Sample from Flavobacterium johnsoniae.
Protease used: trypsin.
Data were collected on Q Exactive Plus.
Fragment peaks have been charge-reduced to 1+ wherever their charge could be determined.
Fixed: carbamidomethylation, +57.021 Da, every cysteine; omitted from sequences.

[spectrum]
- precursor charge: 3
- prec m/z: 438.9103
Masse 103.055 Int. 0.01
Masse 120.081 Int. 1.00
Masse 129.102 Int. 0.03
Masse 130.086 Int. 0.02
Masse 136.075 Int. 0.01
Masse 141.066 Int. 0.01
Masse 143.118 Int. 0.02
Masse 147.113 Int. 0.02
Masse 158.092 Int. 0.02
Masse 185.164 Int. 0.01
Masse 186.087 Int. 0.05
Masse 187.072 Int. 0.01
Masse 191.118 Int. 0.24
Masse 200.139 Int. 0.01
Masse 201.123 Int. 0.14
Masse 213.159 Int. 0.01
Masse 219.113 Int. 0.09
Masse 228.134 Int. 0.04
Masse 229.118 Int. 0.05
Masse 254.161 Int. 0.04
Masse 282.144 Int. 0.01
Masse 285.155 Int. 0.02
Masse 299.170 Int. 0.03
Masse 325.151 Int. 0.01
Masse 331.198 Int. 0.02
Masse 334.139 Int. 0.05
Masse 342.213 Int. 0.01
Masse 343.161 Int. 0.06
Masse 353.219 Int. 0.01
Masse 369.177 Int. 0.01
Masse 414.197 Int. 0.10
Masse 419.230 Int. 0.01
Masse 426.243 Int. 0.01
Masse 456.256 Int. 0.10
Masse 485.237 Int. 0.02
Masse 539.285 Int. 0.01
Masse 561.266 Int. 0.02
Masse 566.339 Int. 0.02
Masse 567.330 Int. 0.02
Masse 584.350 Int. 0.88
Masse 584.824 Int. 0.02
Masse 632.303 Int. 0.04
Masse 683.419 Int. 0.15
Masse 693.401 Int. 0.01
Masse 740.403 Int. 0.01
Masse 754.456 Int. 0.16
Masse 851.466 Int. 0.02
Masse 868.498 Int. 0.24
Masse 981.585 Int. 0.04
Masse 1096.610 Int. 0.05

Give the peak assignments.
y1 147.113, y3 331.198, y5 584.350, y6 683.419, y6²⁺ 342.213, y7 754.456, y8 868.498, y9 981.585, y10 1096.610, b2 219.113, b3 334.139, b5 561.266, b6 632.303, y1-H2O 129.102, y1-NH3 130.086, y5-H2O 566.339, y5-NH3 567.330, y8-NH3 851.466, y8-NH3²⁺ 426.243, a2 191.118, internal-NA-CO 158.092, internal-NA 186.087, internal-AD 187.072, internal-LN-CO 200.139, internal-DL-CO 201.123, internal-LN 228.134, internal-DL 229.118, internal-PR 254.161, internal-NAV 285.155, internal-LNA 299.170, internal-DLN 343.161, internal-ADLN 414.197, imm. F 120.081

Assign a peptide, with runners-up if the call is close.
1) FADLNAVPRPSK (99%)

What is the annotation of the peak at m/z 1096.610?
The peak at m/z 1096.610 is assigned to y10, which represents the last 10 residues (DLNAVPRPSK), charge 1+.

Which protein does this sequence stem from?
Cytosol non-specific dipeptidase (BKM63_12965, A0A1J7BS54), residues 17 to 28 (other genes whose proteins hold it: 1).

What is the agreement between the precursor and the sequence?
With a calculated m/z of 438.9103, the error comes to -0.1 ppm.